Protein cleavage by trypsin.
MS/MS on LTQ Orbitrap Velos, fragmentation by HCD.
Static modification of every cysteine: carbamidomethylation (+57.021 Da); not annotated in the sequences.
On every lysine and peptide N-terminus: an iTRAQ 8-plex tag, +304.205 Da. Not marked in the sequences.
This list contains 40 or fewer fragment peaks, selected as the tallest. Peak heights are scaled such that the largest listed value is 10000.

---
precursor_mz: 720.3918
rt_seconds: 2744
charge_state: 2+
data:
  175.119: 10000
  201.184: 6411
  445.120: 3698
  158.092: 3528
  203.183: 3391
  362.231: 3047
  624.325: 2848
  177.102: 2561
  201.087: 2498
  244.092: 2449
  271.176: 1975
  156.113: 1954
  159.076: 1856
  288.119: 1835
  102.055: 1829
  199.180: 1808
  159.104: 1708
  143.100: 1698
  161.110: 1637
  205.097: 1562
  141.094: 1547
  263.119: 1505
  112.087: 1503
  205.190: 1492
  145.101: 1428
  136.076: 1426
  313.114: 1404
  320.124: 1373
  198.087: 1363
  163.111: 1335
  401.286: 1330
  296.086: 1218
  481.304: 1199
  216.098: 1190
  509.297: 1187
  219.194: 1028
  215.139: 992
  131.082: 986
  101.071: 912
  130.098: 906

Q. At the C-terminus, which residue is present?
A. R (arginine).

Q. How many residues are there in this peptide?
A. It has 10 residues.

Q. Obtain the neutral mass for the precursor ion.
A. 1438.769 Da [(m/z − 1.00728) × 2].

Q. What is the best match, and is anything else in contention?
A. GFDQSAELLR (0.99)

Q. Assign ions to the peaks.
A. 175.119 is y1, 158.092 is y1-NH3, 362.231 is b1, 624.325 is b3, 271.176 is y2-NH3, 288.119 is int SAE, 102.055 is Imm-E, 112.087 is Imm-R-NH3, 401.286 is y3, 481.304 is a2, 509.297 is b2, 101.071 is Imm-Q